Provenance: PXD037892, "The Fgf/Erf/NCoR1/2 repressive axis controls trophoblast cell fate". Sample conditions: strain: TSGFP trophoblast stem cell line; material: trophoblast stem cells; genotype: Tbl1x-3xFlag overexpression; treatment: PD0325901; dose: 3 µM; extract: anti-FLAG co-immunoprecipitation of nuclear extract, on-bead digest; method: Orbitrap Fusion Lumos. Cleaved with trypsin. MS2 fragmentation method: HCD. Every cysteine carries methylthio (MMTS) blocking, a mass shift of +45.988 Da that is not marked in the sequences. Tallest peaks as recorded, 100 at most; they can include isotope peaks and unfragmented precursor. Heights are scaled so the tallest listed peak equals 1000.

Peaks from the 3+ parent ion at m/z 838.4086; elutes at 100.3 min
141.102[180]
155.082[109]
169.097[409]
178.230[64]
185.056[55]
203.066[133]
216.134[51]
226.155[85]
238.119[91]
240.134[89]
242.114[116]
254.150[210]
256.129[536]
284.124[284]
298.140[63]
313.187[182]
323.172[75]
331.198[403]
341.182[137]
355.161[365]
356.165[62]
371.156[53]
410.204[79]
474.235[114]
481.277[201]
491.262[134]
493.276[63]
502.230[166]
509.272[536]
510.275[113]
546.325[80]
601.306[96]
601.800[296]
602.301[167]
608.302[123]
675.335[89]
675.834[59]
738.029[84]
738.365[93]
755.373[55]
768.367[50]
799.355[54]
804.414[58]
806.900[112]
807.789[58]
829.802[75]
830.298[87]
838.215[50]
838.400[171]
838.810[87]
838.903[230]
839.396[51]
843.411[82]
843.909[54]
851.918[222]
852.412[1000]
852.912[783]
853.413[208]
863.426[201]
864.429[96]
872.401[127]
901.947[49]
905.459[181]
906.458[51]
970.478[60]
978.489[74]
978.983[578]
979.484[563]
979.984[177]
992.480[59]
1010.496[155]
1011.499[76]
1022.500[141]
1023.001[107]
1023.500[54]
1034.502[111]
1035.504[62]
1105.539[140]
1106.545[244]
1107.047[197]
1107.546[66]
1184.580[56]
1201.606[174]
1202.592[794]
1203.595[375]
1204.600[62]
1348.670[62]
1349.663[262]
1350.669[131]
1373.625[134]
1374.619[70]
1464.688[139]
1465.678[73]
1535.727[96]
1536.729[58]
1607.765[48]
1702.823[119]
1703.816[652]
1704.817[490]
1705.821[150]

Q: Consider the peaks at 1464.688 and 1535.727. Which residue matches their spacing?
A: For a gap of 71.039, the match is alanine (A), with residue mass 71.037.

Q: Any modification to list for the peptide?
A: Yes, namely deamidation on Q20.

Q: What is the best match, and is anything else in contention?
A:
1. DSVPASPGVPAADFPAETEQ[Deamidated]SKPSK | secure, 98%

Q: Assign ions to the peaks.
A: {"141.102": "PA-CO internal", "155.082": "PG internal", "169.097": "PA internal", "185.056": "b2-H2O", "203.066": "b2", "216.134": "y2-H2O", "226.155": "KP internal", "238.119": "PAS-H2O internal", "240.134": "PAA internal", "242.114": "SPG internal", "254.150": "PGV internal", "256.129": "PAS internal", "284.124": "b3-H2O", "298.140": "PAE internal", "313.187": "y3-H2O", "331.198": "y3", "341.182": "SPGV internal", "355.161": "PAAD internal", "356.165": "PAAD internal+i", "410.204": "PASPG internal", "493.276": "PGVPAA internal", "502.230": "PAADF internal", "509.272": "PASPGV internal", "510.275": "PASPGV internal+i", "546.325": "y5", "601.800": "y11^2", "602.301": "y11^2+i", "675.335": "y12^2", "675.834": "y12^2+i", "738.029": "y22^3", "738.365": "y22^3+i", "768.367": "y14^2", "804.414": "y7", "843.411": "y16-H2O^2", "843.909": "y16-H2O^2+i", "852.412": "y16^2", "852.912": "y16^2+i", "853.413": "y16^2+2i", "901.947": "y17^2", "905.459": "y8", "906.458": "y8+i", "970.478": "y19-NH3^2", "978.489": "b11", "978.983": "y19^2", "979.484": "y19^2+i", "979.984": "y19^2+2i", "1022.500": "y20^2", "1023.001": "y20^2+i", "1023.500": "y20^2+2i", "1034.502": "y9", "1035.504": "y9+i", "1105.539": "y10", "1106.545": "y22^2", "1107.047": "y22^2+i", "1107.546": "y22^2+2i", "1184.580": "y11-H2O", "1202.592": "y11", "1203.595": "y11+i", "1204.600": "y11+2i", "1349.663": "y12", "1350.669": "y12+i", "1464.688": "y13", "1535.727": "y14", "1536.729": "y14+i", "1703.816": "y16", "1704.817": "y16+i", "1705.821": "y16+2i"}